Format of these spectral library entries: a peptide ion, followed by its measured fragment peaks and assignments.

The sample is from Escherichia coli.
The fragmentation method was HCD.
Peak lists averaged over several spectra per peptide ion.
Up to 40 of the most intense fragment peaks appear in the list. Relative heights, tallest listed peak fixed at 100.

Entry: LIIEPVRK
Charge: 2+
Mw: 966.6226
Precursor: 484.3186
masses: [70.066, 72.082, 84.045, 84.082, 86.098, 101.072, 102.056, 106.051, 110.072, 129.103, 136.077, 147.114, 157.134, 175.120, 185.166, 197.129, 199.181, 201.088, 215.140, 217.119, 227.176, 243.135, 249.100, 266.125, 267.109, 271.178, 278.151, 296.162, 314.653, 363.179, 371.240, 419.721, 467.302, 499.338, 587.372, 613.374, 628.385, 700.456, 741.466, 838.438]
heights: [51, 52, 10, 26, 100, 7, 8, 5, 22, 20, 7, 6, 8, 18, 11, 6, 50, 9, 7, 10, 24, 7, 10, 5, 5, 5, 14, 7, 5, 6, 7, 7, 8, 26, 5, 6, 12, 7, 31, 5]
annotation: ["immonium P", "immonium V", "immonium E-18", "immonium K-17", "immonium L/I", null, "immonium E", null, null, "y1-18", null, "y1", null, null, null, "PV internal", "a2", null, "IE-28 internal", null, "b2", "IE internal", null, null, null, null, null, null, null, null, "y6^2", null, null, "y4", null, null, "y5", null, "y6", null]
Match confidence: 99%

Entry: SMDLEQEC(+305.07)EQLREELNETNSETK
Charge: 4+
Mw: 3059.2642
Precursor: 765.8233
masses: [215.140, 219.080, 226.119, 229.119, 240.098, 244.130, 248.161, 334.108, 341.222, 357.216, 358.164, 440.253, 456.285, 464.236, 488.252, 503.254, 578.279, 652.327, 667.383, 679.327, 725.343, 757.416, 806.460, 808.367, 845.911, 902.477, 920.514, 922.409, 923.402, 993.550, 1004.534, 1114.475, 1117.602, 1122.566, 1169.993, 1170.996, 1179.002, 1193.612, 1218.660, 1234.517]
heights: [18, 45, 26, 38, 20, 43, 41, 70, 26, 18, 17, 19, 29, 22, 89, 21, 26, 21, 100, 53, 19, 46, 36, 20, 18, 58, 21, 36, 44, 25, 43, 25, 20, 49, 19, 19, 20, 25, 19, 22]
annotation: [null, "b2", null, null, null, null, "y2", "b3", null, null, "DLE internal", null, null, "y4", null, null, "y5", null, null, "y6", "y12^2", null, null, "y7", "y14^2", null, null, "y8", null, null, null, "y16^2", null, null, "y17-18^2", null, "y17^2", null, null, "y18-17^2"]
Match confidence: 99%

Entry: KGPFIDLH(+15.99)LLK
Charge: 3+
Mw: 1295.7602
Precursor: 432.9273
masses: [98.984, 110.071, 120.081, 127.086, 129.102, 130.086, 136.076, 147.113, 155.081, 175.119, 186.124, 201.123, 201.628, 208.953, 210.950, 217.133, 228.135, 231.150, 245.128, 250.119, 260.196, 302.150, 373.280, 382.172, 385.224, 402.249, 413.217, 414.079, 430.245, 477.246, 496.257, 509.308, 515.334, 526.336, 543.332, 639.420, 649.401, 658.358, 736.432, 754.445]
heights: [30, 8, 62, 7, 51, 21, 11, 42, 20, 10, 7, 26, 10, 7, 10, 12, 7, 14, 26, 8, 16, 29, 18, 19, 57, 9, 15, 9, 100, 8, 7, 16, 10, 35, 12, 28, 7, 23, 8, 54]
annotation: [null, "immonium H", "immonium F", "GP-28 internal", "y1-18", "y1-17", null, "y1", "GP internal", null, "b2", null, null, null, null, "PF-28 internal", null, null, "PF internal", null, "y2", "GPF internal", "y3", "DLH(+15.99) internal", null, "a4", "b4-17", null, "b4", null, null, "y4-17", "a5", "y4", "b5", "y5", null, "b6", "y6-18", "y6"]
Match confidence: 99%

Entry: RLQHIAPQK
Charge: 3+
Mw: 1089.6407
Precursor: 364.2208
masses: [84.046, 84.082, 86.097, 99.043, 101.072, 110.072, 115.088, 129.103, 130.087, 136.076, 147.113, 161.998, 226.120, 249.064, 254.162, 268.160, 273.182, 306.216, 324.702, 327.738, 329.511, 335.188, 341.735, 353.213, 354.212, 360.220, 372.226, 398.253, 400.760, 409.270, 414.755, 423.267, 443.263, 458.805, 472.803, 481.808, 523.288, 535.312, 719.435, 845.522]
heights: [9, 100, 44, 6, 8, 27, 11, 73, 59, 15, 39, 8, 10, 6, 10, 15, 6, 8, 14, 25, 9, 10, 19, 11, 6, 15, 13, 18, 7, 80, 8, 91, 10, 23, 24, 18, 51, 37, 10, 8]
annotation: ["immonium Q-17", "immonium K-17", "immonium L/I", null, "immonium Q", "immonium H", null, "y1-18", "y1-17", null, "y1", null, null, null, null, "b4^2", null, null, "b5^2", null, null, null, null, null, "y3-18", "b6^2", "y3", "b3", null, null, null, null, "y4", null, null, null, null, "b4", "b6", null]
Match confidence: 99%